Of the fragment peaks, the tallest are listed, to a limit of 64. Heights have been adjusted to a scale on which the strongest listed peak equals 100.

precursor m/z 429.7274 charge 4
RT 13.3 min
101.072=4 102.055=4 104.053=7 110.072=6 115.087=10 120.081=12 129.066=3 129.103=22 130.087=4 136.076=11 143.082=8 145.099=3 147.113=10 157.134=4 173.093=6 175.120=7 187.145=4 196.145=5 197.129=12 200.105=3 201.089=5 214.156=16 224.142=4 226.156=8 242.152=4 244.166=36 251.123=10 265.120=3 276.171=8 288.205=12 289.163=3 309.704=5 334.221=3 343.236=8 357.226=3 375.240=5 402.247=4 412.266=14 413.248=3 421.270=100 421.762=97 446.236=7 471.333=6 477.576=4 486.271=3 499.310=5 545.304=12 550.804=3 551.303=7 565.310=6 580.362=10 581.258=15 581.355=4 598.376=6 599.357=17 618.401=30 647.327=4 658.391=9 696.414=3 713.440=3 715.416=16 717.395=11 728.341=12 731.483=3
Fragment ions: {"175.120": "y1 +R", "288.205": "y2 +I", "717.395": "y6", "647.327": "y11^2+", "477.576": "y12^3+ +H", "173.093": "b2 +AT", "145.099": "a2", "102.055": "imm(E)", "110.072": "imm(H)", "136.076": "imm(Y)"}
First choice: ATLHNADYIGEKDIR (0.90)
Mods: none
Formula: C74H118N22O25
Calculated mass: 1714.8638 Da
Error: +9.7 ppm
Bond coverage: 6 of 14
Protein: DNA ligase (ligA, A0A8S0XZ62)
Position in protein: 387-401
Probably co-isolated: QIFKVPK, 2+, precursor 430.28. Ions: y1 147.113, b2 242.152, y2 244.166, y3 343.236, y4 471.333, y5 618.401, b6 713.440, y6 731.483

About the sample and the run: The sample was obtained from Acididesulfobacillus acetoxydans. Experimental condition: strain: DSM 29876; material: cells; medium: anoxic basal medium with glycerol and yeast extract; time: mid-exponential phase; treatment: nitrate as electron acceptor (20 mM nitrate). The protease used was trypsin. Note that the data were acquired on Orbitrap Exploris 480 with HCD fragmentation.